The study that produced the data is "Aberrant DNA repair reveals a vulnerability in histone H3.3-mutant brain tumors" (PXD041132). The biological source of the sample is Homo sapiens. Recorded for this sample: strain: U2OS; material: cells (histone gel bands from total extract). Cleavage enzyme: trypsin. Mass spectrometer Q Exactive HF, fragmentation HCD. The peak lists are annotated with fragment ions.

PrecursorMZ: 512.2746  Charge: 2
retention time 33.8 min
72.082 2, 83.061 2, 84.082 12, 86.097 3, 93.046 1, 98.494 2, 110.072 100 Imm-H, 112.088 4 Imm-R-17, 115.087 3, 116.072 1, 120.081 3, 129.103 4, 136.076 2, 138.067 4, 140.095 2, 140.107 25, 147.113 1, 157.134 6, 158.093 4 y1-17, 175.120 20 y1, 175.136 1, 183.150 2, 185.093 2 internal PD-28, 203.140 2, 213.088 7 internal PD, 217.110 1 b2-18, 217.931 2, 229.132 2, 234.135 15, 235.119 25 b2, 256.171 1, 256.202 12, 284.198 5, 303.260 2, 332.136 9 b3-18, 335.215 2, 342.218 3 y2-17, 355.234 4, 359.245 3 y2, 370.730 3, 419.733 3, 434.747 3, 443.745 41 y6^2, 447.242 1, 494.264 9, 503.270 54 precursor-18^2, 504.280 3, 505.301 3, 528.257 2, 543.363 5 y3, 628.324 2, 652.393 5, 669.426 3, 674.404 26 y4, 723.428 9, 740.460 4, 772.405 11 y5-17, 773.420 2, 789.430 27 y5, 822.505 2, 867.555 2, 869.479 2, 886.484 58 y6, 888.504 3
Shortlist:
1. HPDMK[+56.0262]K[+56.0262]R, 90%
Mods: propionylation on K5 and propionylation on K6
Calculated monoisotopic mass: 1022.5331 Da
Precursor mass error: +1.5 ppm
Share of listed intensity explained: 69%
Bonds covered: 6 of 6
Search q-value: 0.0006
Order not fixed by the main ion series: none